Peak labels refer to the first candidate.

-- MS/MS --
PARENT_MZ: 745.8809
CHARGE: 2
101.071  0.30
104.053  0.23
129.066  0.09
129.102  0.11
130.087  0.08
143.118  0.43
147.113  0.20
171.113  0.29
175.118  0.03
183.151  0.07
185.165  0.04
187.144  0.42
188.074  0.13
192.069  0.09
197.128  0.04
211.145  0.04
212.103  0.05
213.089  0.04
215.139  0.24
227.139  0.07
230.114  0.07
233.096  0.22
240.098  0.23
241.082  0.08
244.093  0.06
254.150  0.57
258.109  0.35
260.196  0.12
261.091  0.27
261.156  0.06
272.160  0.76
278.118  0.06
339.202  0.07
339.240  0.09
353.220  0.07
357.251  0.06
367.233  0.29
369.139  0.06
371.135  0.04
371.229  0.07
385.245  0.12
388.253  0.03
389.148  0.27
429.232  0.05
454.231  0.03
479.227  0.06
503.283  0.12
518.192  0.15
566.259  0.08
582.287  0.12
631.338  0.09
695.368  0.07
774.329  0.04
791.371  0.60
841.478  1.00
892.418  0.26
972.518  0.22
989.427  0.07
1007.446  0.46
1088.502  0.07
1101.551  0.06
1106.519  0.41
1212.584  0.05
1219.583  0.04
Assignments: 101.07 [int(GA-CO)], 104.05 [imm(M)], 129.07 [int(GA)], 129.10 [y_1-H2O], 130.09 [y_1-NH3], 143.12 [a_2], 147.11 [y_1], 171.11 [b_2], 187.14 [int(IT-CO)], 197.13 [int(IT-H2O)], 215.14 [int(IT)], 254.15 [b_3-H2O], 261.16 [y_2], 272.16 [b_3], 357.25 [a_4], 367.23 [b_4-H2O], 385.25 [b_4], 429.23 [int(TIVD)], 479.23 [y_4], 566.26 [y_5], 791.37 [y_8], 892.42 [y_9], 989.43 [y_10-H2O], 1007.45 [y_10], 1088.50 [y_11-H2O], 1106.52 [y_11], 1212.58 [b_13-H2O], 1219.58 [y_12]
Possible peptides: {"GITIVDTPGASSMNK": "firm, 99%"}
PTMs: none
Monoisotopic mass: 1489.7446 Da
Precursor error: +1.7 ppm
Explained intensity: 58%
Bonds covered: 10 of 14
Taxon: Bacillus subtilis
Observed mass: 1489.747 Da
Residues the ladder does not order: G1-I2, P8-A10, S12-M13

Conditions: The origin of the sample is Bacillus subtilis subsp. subtilis str. 168. Sample details: strain: 168. The digestion used trypsin. Analysis was carried out on Q Exactive.